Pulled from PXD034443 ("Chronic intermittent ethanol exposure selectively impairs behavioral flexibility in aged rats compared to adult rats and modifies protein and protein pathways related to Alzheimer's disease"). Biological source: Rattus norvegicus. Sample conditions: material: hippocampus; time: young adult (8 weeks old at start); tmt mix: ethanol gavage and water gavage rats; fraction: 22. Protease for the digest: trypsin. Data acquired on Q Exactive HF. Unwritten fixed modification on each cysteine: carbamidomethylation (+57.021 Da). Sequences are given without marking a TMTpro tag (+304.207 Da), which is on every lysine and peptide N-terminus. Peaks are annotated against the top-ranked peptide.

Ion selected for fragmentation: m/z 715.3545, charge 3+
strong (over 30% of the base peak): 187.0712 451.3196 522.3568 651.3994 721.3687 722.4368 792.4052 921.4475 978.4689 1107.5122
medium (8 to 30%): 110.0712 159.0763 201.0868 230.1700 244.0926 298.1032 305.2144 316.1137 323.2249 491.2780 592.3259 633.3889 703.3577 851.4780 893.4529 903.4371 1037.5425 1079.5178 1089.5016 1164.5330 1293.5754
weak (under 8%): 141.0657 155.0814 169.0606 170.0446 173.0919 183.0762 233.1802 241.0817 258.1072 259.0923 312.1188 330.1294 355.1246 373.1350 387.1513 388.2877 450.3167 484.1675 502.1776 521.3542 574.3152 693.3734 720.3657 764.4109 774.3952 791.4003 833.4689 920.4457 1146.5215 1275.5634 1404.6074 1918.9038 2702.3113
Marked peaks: 921.4475: b6; 522.3568: y2; 792.4052: b5; 721.3687: b4; 451.3196: y1; 651.3994: y3; 1107.5122: b8; 187.0712: EG internal; 722.4368: y4; 978.4689: b7; 851.4780: y5; 201.0868: EA internal; 316.1137: EGE internal; 592.3259: b3; 1164.5330: b9; 703.3577: b4-H2O; 298.1032: EGE-H2O internal; 491.2780: b2; 244.0926: GEG internal; 1293.5754: b10; 633.3889: y3-H2O; 903.4371: b6-H2O; 1089.5016: b8-H2O; 159.0763: EG-CO internal; 893.4529: a6; 1079.5178: a8; 1037.5425: y7; 305.2144: tag ion; 774.3952: b5-H2O; 259.0923: EE internal; 312.1188: EAE-H2O internal; 693.3734: a4; 764.4109: a5; 183.0762: EA-H2O internal; 173.0919: EA-CO internal; 1146.5215: b9-H2O; 833.4689: y5-H2O; 258.1072: AEG internal; 241.0817: EE-H2O internal; 169.0606: EG-H2O internal; 1404.6074: b11-H2O; 1275.5634: b10-H2O; 330.1294: EAE internal; 387.1513: EAEG internal; 373.1350: EGEG internal; 574.3152: b3-H2O
Putative IDs:
1. GETEAEGEGEEAEAK	0.99
Molecular formula: C76[13C]14H144N18[15N]4O37
Share of listed intensity explained: 90%
Protein match: Neurofilament medium polypeptide (Nefm, P12839)
Protein's organism: Rattus norvegicus